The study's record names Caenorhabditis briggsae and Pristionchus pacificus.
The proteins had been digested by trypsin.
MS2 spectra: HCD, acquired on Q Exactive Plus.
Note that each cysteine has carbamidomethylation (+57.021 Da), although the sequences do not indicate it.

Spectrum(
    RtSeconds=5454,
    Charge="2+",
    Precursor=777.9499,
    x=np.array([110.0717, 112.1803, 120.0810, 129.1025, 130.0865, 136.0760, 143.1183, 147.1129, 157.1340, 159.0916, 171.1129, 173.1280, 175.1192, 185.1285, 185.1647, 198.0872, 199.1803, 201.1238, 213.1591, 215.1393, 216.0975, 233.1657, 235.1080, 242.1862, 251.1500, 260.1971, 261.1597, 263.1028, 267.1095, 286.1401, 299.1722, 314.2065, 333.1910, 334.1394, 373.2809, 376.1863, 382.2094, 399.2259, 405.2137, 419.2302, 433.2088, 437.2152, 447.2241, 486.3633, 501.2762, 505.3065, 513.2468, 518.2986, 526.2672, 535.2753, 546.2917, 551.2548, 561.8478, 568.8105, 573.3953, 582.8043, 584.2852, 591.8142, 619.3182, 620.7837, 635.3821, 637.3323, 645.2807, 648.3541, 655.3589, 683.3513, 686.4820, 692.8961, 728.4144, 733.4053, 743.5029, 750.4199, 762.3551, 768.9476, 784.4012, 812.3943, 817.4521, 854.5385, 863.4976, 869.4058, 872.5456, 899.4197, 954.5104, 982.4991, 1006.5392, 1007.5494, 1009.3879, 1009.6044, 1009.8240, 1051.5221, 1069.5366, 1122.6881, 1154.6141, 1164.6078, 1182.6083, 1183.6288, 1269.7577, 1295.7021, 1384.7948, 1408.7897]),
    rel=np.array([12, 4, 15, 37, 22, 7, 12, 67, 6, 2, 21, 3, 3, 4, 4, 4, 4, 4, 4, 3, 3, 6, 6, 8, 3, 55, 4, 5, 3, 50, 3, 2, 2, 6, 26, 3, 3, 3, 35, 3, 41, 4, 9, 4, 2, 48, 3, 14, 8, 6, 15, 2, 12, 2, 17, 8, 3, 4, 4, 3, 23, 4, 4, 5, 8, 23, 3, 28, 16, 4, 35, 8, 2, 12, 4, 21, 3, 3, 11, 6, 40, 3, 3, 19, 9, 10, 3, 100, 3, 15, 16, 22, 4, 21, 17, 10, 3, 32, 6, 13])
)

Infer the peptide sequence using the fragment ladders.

The 2+ precursor ion, m/z 777.9499, has neutral mass 1553.885 Da.

The y series goes from the C-terminus, and its starting value is water plus a proton (19.018):
y1 147.1129: +128.0951 = K
y2 260.1971: +113.0842 = L/I
y3 373.2809: +113.0838 = L/I
y4 486.3633: +113.0824 = L/I
y5 573.3953: +87.0320 = S
y6 686.4820: +113.0867 = L/I
y7 743.5029: +57.0209 = G
y8 872.5456: +129.0427 = E
y9 1009.6044: +137.0588 = H
y10 1122.6881: +113.0837 = L/I
y11 1269.7577: +147.0696 = F
y12 1384.7948: +115.0371 = D
Last y ion to MH+: 170.10 = possibly A + V, or G + L/I (order not shown)

b fragments, read from the N-terminus, starting with one proton (1.007):
b2 171.1129: +170.1056 = possibly A + V, or G + L/I (order not shown)
b3 286.1401: +115.0272 = D
b4 433.2088: +147.0687 = F
b5 546.2917: +113.0829 = L/I
b6 683.3513: +137.0596 = H
b7 812.3943: +129.0430 = E
b9 982.4991: +170.1048 = possibly A + V, or G + L/I (order not shown)
b10 1069.5366: +87.0375 = S
b11 1182.6083: +113.0717 = L/I
b12 1295.7021: +113.0938 = L/I
b13 1408.7897: +113.0876 = L/I
Taking water and the last b ion from MH+ leaves 128.09 = K

What the steps support is <170.1056>DFLHEGLSLLLK; they leave the rest open. I and L are not distinguished.

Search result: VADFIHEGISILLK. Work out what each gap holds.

Gap 170.1056 -> VA (170.106)
Whole peptide: calculated 1553.882 Da, measured 1553.885.

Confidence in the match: 99%
Matched peaks: 1009.60 [y9], 147.11 [y1], 260.20 [y2], 286.14 [b3], 505.31 [y9^2], 433.21 [b4], 872.55 [y8], 129.10 [y1-18], 743.50 [y7], 405.21 [a4], 1295.70 [b12], 692.90 [y12^2], 373.28 [y3], 683.35 [b6], 635.38 [y11^2], 130.09 [y1-17], 1122.69 [y10], 171.11 [b2], 812.39 [b7], 1164.61 [b11-18], 982.50 [b9], 1182.61 [b11], 573.40 [y5], 728.41 [y13^2], 1069.54 [b10], 546.29 [b5], 1051.52 [b10-18], 120.08 [Imm-F], 518.30 [a5], 1408.79 [b13], 561.85 [y10^2], 110.07 [Imm-H], 768.95 [precursor-18^2], 143.12 [a2], 447.22 [int(ADFI)], 582.80 [b11-18^2], 242.19 [y2-18], 526.27 [b10-18^2], 655.36 [a6], 233.17 [int(FI-28)], 334.14 [int(ADF)], 1384.79 [y12], 235.11 [int(DF-28)], 535.28 [b10^2], 263.10 [int(DF)], 648.35 [b12^2], 486.36 [y4], 261.16 [int(FI)], 591.81 [b11^2], 437.22 [int(IHEG)], 201.12 [int(IS)], 1154.61 [a11], 784.40 [a7], 686.48 [y6], 376.19 [int(DFI)], 854.54 [y8-18], 1269.76 [y11], 173.13 [int(IS-28)], 513.25 [int(DFIH)], 954.51 [a9], 267.11 [int(HE)], 251.15 [int(IH)], 314.21 [int(ISI)]